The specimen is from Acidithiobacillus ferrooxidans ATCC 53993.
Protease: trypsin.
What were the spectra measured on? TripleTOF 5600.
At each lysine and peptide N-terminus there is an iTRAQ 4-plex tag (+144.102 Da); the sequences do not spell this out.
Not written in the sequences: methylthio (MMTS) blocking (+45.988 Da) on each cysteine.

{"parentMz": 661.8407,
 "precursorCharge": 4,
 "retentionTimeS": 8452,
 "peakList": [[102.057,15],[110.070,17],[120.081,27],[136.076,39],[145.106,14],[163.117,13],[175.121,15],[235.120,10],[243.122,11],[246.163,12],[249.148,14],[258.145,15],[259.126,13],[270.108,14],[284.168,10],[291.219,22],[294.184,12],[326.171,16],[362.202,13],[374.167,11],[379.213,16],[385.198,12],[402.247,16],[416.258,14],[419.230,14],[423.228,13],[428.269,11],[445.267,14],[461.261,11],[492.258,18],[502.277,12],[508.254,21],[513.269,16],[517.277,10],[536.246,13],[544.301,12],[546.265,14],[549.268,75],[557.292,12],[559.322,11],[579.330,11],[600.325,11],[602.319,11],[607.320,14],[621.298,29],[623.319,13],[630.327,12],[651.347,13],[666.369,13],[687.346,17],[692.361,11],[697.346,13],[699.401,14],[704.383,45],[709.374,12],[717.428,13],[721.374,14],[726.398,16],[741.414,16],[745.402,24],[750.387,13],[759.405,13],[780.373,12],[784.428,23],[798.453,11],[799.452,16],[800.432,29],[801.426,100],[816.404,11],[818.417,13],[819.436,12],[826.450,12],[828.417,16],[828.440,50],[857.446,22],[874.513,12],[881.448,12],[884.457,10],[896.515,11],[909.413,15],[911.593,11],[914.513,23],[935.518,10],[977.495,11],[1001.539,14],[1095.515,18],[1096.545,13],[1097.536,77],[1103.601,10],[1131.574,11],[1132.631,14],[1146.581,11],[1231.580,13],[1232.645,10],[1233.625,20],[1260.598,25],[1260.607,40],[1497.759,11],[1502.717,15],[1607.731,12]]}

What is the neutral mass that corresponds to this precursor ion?
A neutral mass of 2643.334 Da follows from (m/z − 1.00728) × 4.

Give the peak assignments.
120.081 [immonium F]; 136.076 [immonium Y]; 175.121 [y1]; 270.108 [internal PGD]; 294.184 [internal PPV]; 326.171 [internal PVE]; 379.213 [y3]; 423.228 [internal PPVE]; 508.254 [y4]; 549.268 [b9^2]; 607.320 [y5]; 687.346 [b11^2]; 699.401 [b5]; 704.383 [y6]; 801.426 [y7]; 828.440 [b6]; 896.515 [y8-H2O]; 914.513 [y8]; 1097.536 [b9]; 1260.598 [b10]; 1502.717 [b12]

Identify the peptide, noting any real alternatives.
TRPEAEPGDYLEEVLPPVEFGR, 99%

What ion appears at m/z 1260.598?
For m/z 1260.598, the assignment is b10: the first 10 residues (TRPEAEPGDY), charge 1+.

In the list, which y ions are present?
y1, y3, y4, y5, y6, y7 and y8.